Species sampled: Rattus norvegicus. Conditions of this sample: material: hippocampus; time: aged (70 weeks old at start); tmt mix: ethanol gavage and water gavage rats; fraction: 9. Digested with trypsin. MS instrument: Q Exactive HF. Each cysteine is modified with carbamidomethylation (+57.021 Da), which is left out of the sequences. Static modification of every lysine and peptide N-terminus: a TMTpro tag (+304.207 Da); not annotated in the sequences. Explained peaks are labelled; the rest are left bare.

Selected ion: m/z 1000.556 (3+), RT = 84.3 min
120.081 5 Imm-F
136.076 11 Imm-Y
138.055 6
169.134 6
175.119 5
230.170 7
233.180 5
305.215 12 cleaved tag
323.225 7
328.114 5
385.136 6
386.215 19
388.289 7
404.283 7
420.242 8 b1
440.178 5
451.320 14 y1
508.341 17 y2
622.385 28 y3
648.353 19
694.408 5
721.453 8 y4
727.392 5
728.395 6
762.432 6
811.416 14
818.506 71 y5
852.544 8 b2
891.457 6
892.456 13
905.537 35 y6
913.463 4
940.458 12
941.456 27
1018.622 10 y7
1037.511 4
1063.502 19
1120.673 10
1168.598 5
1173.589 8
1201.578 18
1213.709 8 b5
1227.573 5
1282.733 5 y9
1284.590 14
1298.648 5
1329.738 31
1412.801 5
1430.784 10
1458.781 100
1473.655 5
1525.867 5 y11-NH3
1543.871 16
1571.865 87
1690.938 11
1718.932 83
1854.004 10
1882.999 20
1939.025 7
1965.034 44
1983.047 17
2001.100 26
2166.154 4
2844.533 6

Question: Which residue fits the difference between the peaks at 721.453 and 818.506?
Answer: The residue mass of proline (P) is 97.053, which matches the gap of 97.053.

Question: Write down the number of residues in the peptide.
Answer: It contains 18 residues.

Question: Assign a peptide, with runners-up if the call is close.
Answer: DKPTYDEIFYTLSPVNGK 99%
Probably mixed in: VEDYEPYPDDGMGYGDYPMLPNR, 3+, precursor 999.78. Ions: y1 175.119, y3 386.215, b3 648.353, y6 727.392, b4 811.416, b5 940.458, b6 1037.511